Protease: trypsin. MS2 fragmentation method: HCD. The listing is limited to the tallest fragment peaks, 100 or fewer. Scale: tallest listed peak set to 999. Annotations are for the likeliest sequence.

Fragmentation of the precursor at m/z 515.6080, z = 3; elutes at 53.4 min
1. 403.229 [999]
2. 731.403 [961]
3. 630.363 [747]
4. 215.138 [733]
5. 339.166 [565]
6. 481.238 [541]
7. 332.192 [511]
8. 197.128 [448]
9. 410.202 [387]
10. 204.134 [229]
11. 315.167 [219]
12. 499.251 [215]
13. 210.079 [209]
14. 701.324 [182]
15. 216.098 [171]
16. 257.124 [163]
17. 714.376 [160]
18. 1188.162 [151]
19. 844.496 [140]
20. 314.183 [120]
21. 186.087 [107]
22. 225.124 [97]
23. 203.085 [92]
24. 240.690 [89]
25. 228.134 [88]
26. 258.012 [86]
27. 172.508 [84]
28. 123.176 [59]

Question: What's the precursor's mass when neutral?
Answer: First m/z − 1.00728, then × 3: 1543.802 Da.

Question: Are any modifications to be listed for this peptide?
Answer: No modification to report.

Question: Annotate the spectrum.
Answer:
| m/z | ion |
|---|---|
| 204.13 | y2+ +GK |
| 332.19 | y3+ +Q |
| 403.23 | y4+ +A |
| 731.40 | y7+ +TNL |
| 844.50 | y8+ +L |
| 499.25 | b5+ |
| 701.32 | b7+ +MA |
| 314.18 | y3-H2O+ |
| 315.17 | y3-NH3+ |
| 714.38 | y7-NH3+ |
| 225.12 | b2-H2O+ |
| 339.17 | b3-H2O+ |
| 410.20 | b4-H2O+ |
| 481.24 | b5-H2O+ |
| 215.14 | a2+ |
| 186.09 | int(NA) |
| 203.09 | int(AM) |
| 216.10 | int(TN) |
| 228.13 | int(IN) |
| 257.12 | int(NAA) |

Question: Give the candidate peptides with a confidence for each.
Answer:
1) EINAAMALTNLAQGK	99%